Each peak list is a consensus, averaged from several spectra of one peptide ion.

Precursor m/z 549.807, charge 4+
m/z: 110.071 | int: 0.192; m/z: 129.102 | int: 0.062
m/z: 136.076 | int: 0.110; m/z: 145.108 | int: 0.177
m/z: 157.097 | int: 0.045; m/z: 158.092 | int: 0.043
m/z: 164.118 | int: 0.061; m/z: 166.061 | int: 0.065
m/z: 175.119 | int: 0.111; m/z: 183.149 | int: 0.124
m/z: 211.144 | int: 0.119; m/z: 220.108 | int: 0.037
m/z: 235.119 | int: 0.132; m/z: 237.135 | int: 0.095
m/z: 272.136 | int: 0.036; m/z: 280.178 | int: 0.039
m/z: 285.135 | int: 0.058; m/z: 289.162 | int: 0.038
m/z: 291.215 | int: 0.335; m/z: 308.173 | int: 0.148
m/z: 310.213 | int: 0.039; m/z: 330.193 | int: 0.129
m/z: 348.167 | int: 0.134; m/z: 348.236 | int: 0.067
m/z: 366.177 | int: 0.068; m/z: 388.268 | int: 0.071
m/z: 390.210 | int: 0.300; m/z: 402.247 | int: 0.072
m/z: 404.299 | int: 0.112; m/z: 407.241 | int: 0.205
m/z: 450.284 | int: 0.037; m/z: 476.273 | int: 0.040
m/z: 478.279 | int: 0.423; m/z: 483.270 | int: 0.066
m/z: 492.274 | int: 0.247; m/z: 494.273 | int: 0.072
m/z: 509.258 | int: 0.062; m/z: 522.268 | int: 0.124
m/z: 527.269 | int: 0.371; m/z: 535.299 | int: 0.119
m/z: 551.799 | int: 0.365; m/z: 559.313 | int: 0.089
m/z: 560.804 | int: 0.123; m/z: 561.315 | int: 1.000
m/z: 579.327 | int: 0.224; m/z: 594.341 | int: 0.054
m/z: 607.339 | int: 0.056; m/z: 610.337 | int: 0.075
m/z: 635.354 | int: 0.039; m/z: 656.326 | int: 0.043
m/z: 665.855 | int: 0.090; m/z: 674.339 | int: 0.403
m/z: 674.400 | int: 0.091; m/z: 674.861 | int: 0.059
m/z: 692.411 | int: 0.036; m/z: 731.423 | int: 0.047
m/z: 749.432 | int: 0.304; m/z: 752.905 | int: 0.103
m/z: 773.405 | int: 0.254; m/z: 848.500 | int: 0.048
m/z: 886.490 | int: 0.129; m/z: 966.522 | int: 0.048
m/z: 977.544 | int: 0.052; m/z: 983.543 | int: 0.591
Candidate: [iTRAQ4plex]-YVATLGVEVHPLVFHTNR - almost certain, 99%
PTMs: an iTRAQ 4-plex tag on the N-terminus
Formula: C99[13C]3H158N27[15N]O26
Matched intensity: 84%
Bond coverage: 17 of 17
Order not shown by the fragments: none
Ions assigned:
110.07	Imm-H
129.10	int GV-CO
136.08	Imm-Y
145.11	tag ion
157.10	int GV
158.09	y(1)-NH3
175.12	y(1)
183.15	int PL-CO
211.14	int PL
235.12	int HP
237.14	int VH
272.14	y(2)-NH3
280.18	a(1)
285.14	int FH
289.16	y(2)
308.17	b(1)
310.21	int PLV
348.17	int EVH-H2O
366.18	int EVH
390.21	y(3)
407.24	b(2)
450.28	a(3)
478.28	b(3)
483.27	y(12)^3
492.27	y(8)^2
509.26	y(4)-H2O
527.27	y(4)
551.80	y(9)-H2O^2
560.80	y(9)^2
561.32	b(4)-H2O
579.33	b(4)
594.34	int PLVFH
607.34	b(10)^2
610.34	y(10)^2
656.33	y(5)-H2O
665.86	y(11)-H2O^2
674.34	y(5)
674.40	b(5)-H2O
674.86	y(11)^2
692.41	b(5)
731.42	b(6)-H2O
749.43	b(6)
752.91	y(13)^2
773.41	y(6)
848.50	b(7)
886.49	y(7)
966.52	y(8)-NH3
977.54	b(8)
983.54	y(8)

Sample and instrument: The sample was taken from Plasmodium falciparum. The experiment used HCD for fragmentation.